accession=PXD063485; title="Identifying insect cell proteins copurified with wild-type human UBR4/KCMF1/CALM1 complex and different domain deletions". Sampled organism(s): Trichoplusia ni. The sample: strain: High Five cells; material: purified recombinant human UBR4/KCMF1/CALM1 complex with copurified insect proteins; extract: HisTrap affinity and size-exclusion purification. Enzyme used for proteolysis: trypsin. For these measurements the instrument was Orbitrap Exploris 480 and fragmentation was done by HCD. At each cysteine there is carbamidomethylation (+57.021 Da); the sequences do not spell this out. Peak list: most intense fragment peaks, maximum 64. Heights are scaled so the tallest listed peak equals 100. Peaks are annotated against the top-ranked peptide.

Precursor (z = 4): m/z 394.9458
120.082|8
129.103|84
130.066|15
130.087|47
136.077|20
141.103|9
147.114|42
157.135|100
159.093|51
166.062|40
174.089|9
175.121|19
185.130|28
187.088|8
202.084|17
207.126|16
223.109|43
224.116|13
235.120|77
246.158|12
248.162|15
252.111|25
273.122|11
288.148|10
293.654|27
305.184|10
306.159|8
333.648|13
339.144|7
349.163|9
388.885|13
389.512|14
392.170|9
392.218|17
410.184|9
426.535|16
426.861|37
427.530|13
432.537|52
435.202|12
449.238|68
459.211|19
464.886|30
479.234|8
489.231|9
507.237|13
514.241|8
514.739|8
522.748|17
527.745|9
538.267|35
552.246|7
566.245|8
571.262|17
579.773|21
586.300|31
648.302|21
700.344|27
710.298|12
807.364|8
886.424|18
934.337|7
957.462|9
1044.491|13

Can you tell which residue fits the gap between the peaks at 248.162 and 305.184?
Taking the difference yields 57.022, in agreement with glycine (G), residue mass 57.021.

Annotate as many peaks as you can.
y1 147.114, y2 248.162, y3 305.184, y4 392.218, y5 449.238, y6 586.300, y6++ 293.654, y7 700.344, y8 886.424, y9 957.462, y9++ 479.234, y10 1044.491, y10++ 522.748, y11++ 579.773, y12++ 648.302, y12+++ 432.537, y13+++ 464.886, b2 185.130, y1-H2O 129.103, y1-NH3 130.087, y8-NH3++ 435.202, y10-NH3++ 514.241, y11-NH3++ 571.262, a2 157.135, int. NS-CO 174.089, int. NS 202.084, int. PH-CO 207.126, int. HN-CO 224.116, int. PH 235.120, int. HN 252.111, int. NSA 273.122, int. APH 306.159, int. HNS 339.144, int. PHN 349.163, int. HNSA 410.184, int. PHNSA 507.237, imm(W) 159.093, y10-NH3++ isotope 514.739

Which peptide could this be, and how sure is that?
LAPHNSAWNHGSGTK (0.99)